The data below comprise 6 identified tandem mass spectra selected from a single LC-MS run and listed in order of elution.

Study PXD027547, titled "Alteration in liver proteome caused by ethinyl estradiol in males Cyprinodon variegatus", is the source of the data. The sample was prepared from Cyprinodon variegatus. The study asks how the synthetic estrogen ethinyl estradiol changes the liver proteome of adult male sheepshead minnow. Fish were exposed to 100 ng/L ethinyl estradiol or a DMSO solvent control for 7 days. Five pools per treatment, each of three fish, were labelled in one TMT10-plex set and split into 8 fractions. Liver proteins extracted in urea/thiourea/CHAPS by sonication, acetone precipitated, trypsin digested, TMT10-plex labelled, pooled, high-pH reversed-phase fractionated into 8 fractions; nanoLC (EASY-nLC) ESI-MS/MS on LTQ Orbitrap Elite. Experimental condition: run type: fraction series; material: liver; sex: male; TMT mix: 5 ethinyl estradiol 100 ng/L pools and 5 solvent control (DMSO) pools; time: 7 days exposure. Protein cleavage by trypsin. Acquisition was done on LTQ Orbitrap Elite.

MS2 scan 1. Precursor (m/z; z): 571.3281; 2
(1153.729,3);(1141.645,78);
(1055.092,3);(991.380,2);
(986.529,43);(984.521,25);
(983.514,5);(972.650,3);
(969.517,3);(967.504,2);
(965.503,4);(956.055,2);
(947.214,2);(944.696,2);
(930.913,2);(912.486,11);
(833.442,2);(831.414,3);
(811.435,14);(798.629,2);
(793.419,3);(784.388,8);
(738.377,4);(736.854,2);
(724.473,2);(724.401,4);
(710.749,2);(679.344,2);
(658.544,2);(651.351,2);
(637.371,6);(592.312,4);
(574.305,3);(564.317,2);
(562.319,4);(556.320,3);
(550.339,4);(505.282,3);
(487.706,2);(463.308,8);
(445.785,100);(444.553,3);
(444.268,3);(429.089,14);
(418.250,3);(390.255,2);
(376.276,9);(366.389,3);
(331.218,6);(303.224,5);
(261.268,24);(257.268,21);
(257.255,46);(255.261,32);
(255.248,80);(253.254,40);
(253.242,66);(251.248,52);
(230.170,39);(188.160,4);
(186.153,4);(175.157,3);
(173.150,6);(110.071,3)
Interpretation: (tmt)-TSSSSSK(tmt), 0.90
Fragment assignments:
(1153.729,3) "?";(1141.645,78) "precursor";
(1055.092,3) "?";(991.380,2) "?";
(986.529,43) "?";(984.521,25) "?";
(983.514,5) "?";(972.650,3) "?";
(969.517,3) "?";(967.504,2) "?";
(965.503,4) "?";(956.055,2) "?";
(947.214,2) "?";(944.696,2) "?";
(930.913,2) "?";(912.486,11) "?";
(833.442,2) "?";(831.414,3) "?";
(811.435,14) "y6";(798.629,2) "?";
(793.419,3) "y6-H2O";(784.388,8) "?";
(738.377,4) "?";(736.854,2) "?";
(724.473,2) "?";(724.401,4) "y5";
(710.749,2) "?";(679.344,2) "b5";
(658.544,2) "?";(651.351,2) "a5";
(637.371,6) "y4";(592.312,4) "b4";
(574.305,3) "b4-H2O";(564.317,2) "a4";
(562.319,4) "precursor-H2O^2";(556.320,3) "?";
(550.339,4) "y3";(505.282,3) "b3";
(487.706,2) "?";(463.308,8) "y2";
(445.785,100) "?";(444.553,3) "?";
(444.268,3) "?";(429.089,14) "?";
(418.250,3) "b2";(390.255,2) "a2";
(376.276,9) "y1";(366.389,3) "?";
(331.218,6) "b1";(303.224,5) "a1";
(261.268,24) "?";(257.268,21) "?";
(257.255,46) "?";(255.261,32) "?";
(255.248,80) "?";(253.254,40) "?";
(253.242,66) "?";(251.248,52) "?";
(230.170,39) "tag ion";(188.160,4) "?";
(186.153,4) "?";(175.157,3) "?";
(173.150,6) "?";(110.071,3) "?"

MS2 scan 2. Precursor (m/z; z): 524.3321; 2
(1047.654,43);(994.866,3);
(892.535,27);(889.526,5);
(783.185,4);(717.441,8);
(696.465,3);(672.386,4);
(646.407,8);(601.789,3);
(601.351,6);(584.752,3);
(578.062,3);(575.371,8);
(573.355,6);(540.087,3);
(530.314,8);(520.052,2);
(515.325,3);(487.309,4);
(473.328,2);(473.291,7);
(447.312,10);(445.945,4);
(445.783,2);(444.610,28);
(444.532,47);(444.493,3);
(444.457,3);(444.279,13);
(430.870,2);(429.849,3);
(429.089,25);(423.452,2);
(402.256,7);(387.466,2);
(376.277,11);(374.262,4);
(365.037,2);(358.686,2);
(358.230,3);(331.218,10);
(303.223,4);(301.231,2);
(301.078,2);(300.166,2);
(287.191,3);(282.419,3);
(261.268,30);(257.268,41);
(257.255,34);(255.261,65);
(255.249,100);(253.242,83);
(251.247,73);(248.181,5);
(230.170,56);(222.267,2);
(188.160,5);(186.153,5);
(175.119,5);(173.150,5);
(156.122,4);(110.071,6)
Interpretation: (tmt)-TAAGAAK(tmt), 0.90
Fragment assignments:
(1047.654,43) "precursor";(994.866,3) "?";
(892.535,27) "?";(889.526,5) "?";
(783.185,4) "?";(717.441,8) "y6";
(696.465,3) "?";(672.386,4) "b6";
(646.407,8) "y5";(601.789,3) "?";
(601.351,6) "b5";(584.752,3) "?";
(578.062,3) "?";(575.371,8) "y4";
(573.355,6) "a5";(540.087,3) "?";
(530.314,8) "b4";(520.052,2) "?";
(515.325,3) "precursor-H2O^2";(487.309,4) "?";
(473.328,2) "?";(473.291,7) "b3";
(447.312,10) "y2";(445.945,4) "?";
(445.783,2) "?";(444.610,28) "?";
(444.532,47) "?";(444.493,3) "?";
(444.457,3) "?";(444.279,13) "?";
(430.870,2) "?";(429.849,3) "?";
(429.089,25) "?";(423.452,2) "?";
(402.256,7) "b2";(387.466,2) "?";
(376.277,11) "y1";(374.262,4) "a2";
(365.037,2) "?";(358.686,2) "?";
(358.230,3) "?";(331.218,10) "b1";
(303.223,4) "a1";(301.231,2) "?";
(301.078,2) "?";(300.166,2) "?";
(287.191,3) "?";(282.419,3) "?";
(261.268,30) "?";(257.268,41) "?";
(257.255,34) "?";(255.261,65) "?";
(255.249,100) "?";(253.242,83) "?";
(251.247,73) "?";(248.181,5) "?";
(230.170,56) "tag ion";(222.267,2) "?";
(188.160,5) "?";(186.153,5) "?";
(175.119,5) "?";(173.150,5) "?";
(156.122,4) "?";(110.071,6) "?"

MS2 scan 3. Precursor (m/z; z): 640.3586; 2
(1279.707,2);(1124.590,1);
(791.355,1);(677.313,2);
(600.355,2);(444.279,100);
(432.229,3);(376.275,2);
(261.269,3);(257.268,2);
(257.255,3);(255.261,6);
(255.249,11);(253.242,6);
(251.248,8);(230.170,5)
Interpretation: (tmt)-SDMNNIK(tmt), 0.90
Fragment assignments:
(1279.707,2) "precursor";(1124.590,1) "?";
(791.355,1) "b5";(677.313,2) "b4";
(600.355,2) "?";(444.279,100) "?";
(432.229,3) "b2";(376.275,2) "y1";
(261.269,3) "?";(257.268,2) "?";
(257.255,3) "?";(255.261,6) "?";
(255.249,11) "?";(253.242,6) "?";
(251.248,8) "?";(230.170,5) "tag ion"

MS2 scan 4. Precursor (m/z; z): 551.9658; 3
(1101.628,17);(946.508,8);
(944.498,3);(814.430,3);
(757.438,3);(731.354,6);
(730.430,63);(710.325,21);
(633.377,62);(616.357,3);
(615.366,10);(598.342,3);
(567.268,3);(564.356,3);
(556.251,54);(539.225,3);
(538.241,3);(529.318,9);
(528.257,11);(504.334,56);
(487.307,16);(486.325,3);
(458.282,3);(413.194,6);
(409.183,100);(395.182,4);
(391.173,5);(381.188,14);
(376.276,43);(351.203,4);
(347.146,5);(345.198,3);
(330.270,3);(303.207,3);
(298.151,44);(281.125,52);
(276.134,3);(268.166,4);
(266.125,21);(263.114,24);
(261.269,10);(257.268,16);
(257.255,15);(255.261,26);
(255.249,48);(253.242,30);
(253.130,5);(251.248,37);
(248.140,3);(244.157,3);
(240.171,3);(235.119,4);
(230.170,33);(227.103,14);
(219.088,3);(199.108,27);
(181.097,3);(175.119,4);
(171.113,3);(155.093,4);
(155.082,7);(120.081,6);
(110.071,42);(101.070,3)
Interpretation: (ac)-THQFPGLTPEQK(tmt), 0.99
Fragment assignments:
(1101.628,17) "?";(946.508,8) "?";
(944.498,3) "?";(814.430,3) "?";
(757.438,3) "?";(731.354,6) "?";
(730.430,63) "y4";(710.325,21) "b6";
(633.377,62) "y3";(616.357,3) "y3-NH3";
(615.366,10) "y3-H2O";(598.342,3) "?";
(567.268,3) "b10-NH3^2";(564.356,3) "?";
(556.251,54) "b4";(539.225,3) "b4-NH3";
(538.241,3) "b4-H2O";(529.318,9) "?";
(528.257,11) "a4";(504.334,56) "y2";
(487.307,16) "y2-NH3";(486.325,3) "y2-H2O";
(458.282,3) "?";(413.194,6) "internal-HQF";
(409.183,100) "b3";(395.182,4) "?";
(391.173,5) "b3-H2O";(381.188,14) "a3";
(376.276,43) "y1";(351.203,4) "?";
(347.146,5) "?";(345.198,3) "?";
(330.270,3) "?";(303.207,3) "?";
(298.151,44) "?";(281.125,52) "b2";
(276.134,3) "internal-QF";(268.166,4) "internal-PGL";
(266.125,21) "internal-HQ";(263.114,24) "b2-H2O";
(261.269,10) "?";(257.268,16) "?";
(257.255,15) "?";(255.261,26) "?";
(255.249,48) "?";(253.242,30) "?";
(253.130,5) "a2";(251.248,37) "?";
(248.140,3) "internal-QF-CO";(244.157,3) "y2-NH3^2";
(240.171,3) "?";(235.119,4) "?";
(230.170,33) "tag ion";(227.103,14) "internal-PE";
(219.088,3) "?";(199.108,27) "internal-TP";
(181.097,3) "internal-TP-H2O";(175.119,4) "?";
(171.113,3) "internal-GL";(155.093,4) "?";
(155.082,7) "internal-PG";(120.081,6) "imm F";
(110.071,42) "imm H";(101.070,3) "imm Q"

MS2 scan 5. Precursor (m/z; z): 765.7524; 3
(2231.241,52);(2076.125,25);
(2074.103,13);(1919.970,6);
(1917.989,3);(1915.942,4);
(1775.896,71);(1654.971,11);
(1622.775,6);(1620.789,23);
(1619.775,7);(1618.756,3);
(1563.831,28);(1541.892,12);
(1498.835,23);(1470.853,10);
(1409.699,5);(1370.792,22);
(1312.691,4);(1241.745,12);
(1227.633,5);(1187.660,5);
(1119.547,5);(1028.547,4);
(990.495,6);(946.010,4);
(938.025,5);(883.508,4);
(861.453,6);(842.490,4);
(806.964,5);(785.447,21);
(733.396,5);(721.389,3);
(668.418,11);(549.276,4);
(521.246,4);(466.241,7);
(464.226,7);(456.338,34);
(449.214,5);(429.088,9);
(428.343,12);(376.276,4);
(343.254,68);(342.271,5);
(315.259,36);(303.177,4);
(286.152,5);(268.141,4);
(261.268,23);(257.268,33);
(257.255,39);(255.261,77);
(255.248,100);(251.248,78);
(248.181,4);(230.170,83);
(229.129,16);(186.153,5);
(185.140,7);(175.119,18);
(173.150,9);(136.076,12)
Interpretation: (tmt)-LIPDSK(tmt)EEQALM(ox)YQR, 0.99
Fragment assignments:
(2231.241,52) "?";(2076.125,25) "?";
(2074.103,13) "?";(1919.970,6) "?";
(1917.989,3) "?";(1915.942,4) "?";
(1775.896,71) "?";(1654.971,11) "?";
(1622.775,6) "?";(1620.789,23) "?";
(1619.775,7) "?";(1618.756,3) "?";
(1563.831,28) "y11-CH4SO";(1541.892,12) "?";
(1498.835,23) "?";(1470.853,10) "?";
(1409.699,5) "?";(1370.792,22) "b8";
(1312.691,4) "?";(1241.745,12) "b7";
(1227.633,5) "?";(1187.660,5) "?";
(1119.547,5) "y9-CH4SO";(1028.547,4) "?";
(990.495,6) "y8-CH4SO";(946.010,4) "?";
(938.025,5) "?";(883.508,4) "?";
(861.453,6) "y7-CH4SO";(842.490,4) "?";
(806.964,5) "?";(785.447,21) "b10^2";
(733.396,5) "y6-CH4SO";(721.389,3) "?";
(668.418,11) "b4";(549.276,4) "y4-CH4SO";
(521.246,4) "?";(466.241,7) "y3";
(464.226,7) "?";(456.338,34) "b2";
(449.214,5) "y3-NH3";(429.088,9) "?";
(428.343,12) "a2";(376.276,4) "?";
(343.254,68) "b1";(342.271,5) "?";
(315.259,36) "a1";(303.177,4) "y2";
(286.152,5) "y2-NH3";(268.141,4) "?";
(261.268,23) "?";(257.268,33) "?";
(257.255,39) "?";(255.261,77) "?";
(255.248,100) "?";(251.248,78) "?";
(248.181,4) "?";(230.170,83) "tag ion";
(229.129,16) "?";(186.153,5) "?";
(185.140,7) "?";(175.119,18) "y1";
(173.150,9) "?";(136.076,12) "imm Y"

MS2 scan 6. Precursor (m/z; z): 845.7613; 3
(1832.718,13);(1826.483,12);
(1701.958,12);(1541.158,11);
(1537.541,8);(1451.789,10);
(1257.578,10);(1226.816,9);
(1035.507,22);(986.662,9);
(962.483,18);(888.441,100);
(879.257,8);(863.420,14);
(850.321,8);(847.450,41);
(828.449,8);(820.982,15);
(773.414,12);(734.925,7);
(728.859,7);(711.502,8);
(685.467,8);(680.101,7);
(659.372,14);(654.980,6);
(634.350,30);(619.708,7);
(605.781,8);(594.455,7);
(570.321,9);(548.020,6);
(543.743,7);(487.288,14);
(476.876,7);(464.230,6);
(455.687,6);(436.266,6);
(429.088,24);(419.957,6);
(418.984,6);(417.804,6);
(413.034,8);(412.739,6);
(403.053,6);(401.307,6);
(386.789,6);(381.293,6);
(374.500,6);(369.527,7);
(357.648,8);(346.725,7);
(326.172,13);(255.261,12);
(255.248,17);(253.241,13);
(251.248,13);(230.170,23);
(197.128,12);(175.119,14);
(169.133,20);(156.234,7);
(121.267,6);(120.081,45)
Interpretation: (tmt)-WATANDFPVENVVNDGSTTLR, 0.90
Fragment assignments:
(1832.718,13) "?";(1826.483,12) "?";
(1701.958,12) "?";(1541.158,11) "?";
(1537.541,8) "?";(1451.789,10) "?";
(1257.578,10) "?";(1226.816,9) "?";
(1035.507,22) "b7";(986.662,9) "?";
(962.483,18) "y9";(888.441,100) "b6";
(879.257,8) "?";(863.420,14) "y8";
(850.321,8) "?";(847.450,41) "?";
(828.449,8) "?";(820.982,15) "?";
(773.414,12) "b5";(734.925,7) "?";
(728.859,7) "?";(711.502,8) "?";
(685.467,8) "?";(680.101,7) "?";
(659.372,14) "b4";(654.980,6) "?";
(634.350,30) "y6";(619.708,7) "?";
(605.781,8) "?";(594.455,7) "?";
(570.321,9) "b3-H2O";(548.020,6) "?";
(543.743,7) "?";(487.288,14) "b2";
(476.876,7) "?";(464.230,6) "?";
(455.687,6) "?";(436.266,6) "?";
(429.088,24) "?";(419.957,6) "?";
(418.984,6) "?";(417.804,6) "?";
(413.034,8) "?";(412.739,6) "?";
(403.053,6) "?";(401.307,6) "?";
(386.789,6) "?";(381.293,6) "?";
(374.500,6) "?";(369.527,7) "?";
(357.648,8) "?";(346.725,7) "?";
(326.172,13) "internal-PVE";(255.261,12) "?";
(255.248,17) "?";(253.241,13) "?";
(251.248,13) "?";(230.170,23) "tag ion";
(197.128,12) "?";(175.119,14) "y1";
(169.133,20) "?";(156.234,7) "?";
(121.267,6) "?";(120.081,45) "imm F"